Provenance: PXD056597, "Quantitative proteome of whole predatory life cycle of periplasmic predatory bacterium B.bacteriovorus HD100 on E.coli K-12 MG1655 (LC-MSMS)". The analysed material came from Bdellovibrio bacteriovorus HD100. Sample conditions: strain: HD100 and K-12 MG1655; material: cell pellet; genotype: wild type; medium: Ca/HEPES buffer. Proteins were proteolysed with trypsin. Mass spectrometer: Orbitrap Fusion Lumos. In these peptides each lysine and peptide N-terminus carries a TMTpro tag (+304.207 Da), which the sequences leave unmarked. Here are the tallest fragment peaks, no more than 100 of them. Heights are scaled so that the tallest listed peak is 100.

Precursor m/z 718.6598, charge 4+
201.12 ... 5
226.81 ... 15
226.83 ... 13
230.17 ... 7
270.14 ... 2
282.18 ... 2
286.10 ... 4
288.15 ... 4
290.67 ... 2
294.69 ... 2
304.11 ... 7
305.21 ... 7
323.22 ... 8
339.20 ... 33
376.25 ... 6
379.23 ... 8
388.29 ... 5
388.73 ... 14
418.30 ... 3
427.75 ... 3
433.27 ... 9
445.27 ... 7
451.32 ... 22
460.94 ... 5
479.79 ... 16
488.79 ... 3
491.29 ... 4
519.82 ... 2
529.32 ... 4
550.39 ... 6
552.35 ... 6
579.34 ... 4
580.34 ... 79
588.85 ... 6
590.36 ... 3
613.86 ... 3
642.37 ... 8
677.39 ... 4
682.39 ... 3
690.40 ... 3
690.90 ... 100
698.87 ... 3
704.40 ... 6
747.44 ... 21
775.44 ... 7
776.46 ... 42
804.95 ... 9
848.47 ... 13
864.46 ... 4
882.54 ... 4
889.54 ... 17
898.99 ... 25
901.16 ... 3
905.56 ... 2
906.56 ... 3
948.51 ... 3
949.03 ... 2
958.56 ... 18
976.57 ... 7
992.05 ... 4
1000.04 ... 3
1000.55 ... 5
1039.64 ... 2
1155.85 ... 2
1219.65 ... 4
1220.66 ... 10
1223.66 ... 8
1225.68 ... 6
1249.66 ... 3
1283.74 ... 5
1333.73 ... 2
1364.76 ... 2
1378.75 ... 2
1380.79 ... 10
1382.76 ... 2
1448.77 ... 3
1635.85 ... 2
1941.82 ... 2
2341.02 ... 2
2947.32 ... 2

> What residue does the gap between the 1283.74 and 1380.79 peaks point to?
Measured gap 97.05 versus residue mass 97.05: a match to proline (P).

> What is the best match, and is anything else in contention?
AGFPVLSVTSDLPGSTGVAGFRK, probability 0.99

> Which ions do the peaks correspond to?
internal-LS	201.12
internal-SVT-H2O	270.14
internal-TSD-H2O	286.10
internal-SVT	288.15
internal-TSD	304.11
whole tag	305.21
b1	376.25
b2	433.27
y1	451.32
y11+++	460.94
y7++	519.82
a3	552.35
b3	580.34
y9++	613.86
y10++	642.37
b4	677.39
y11-NH3++	682.39
y11++	690.90
y12++	747.44
b5	776.46
y13++	804.95
y14++	848.47
y5	882.54
b6	889.54
y15++	898.99
b7-H2O	958.56
b7	976.57
y17++	992.05
y10	1283.74
b11	1378.75
y11	1380.79

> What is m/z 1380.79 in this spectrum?
The peak at m/z 1380.79 is assigned to y11, which represents the last 11 residues (PGSTGVAGFRK), charge 1+.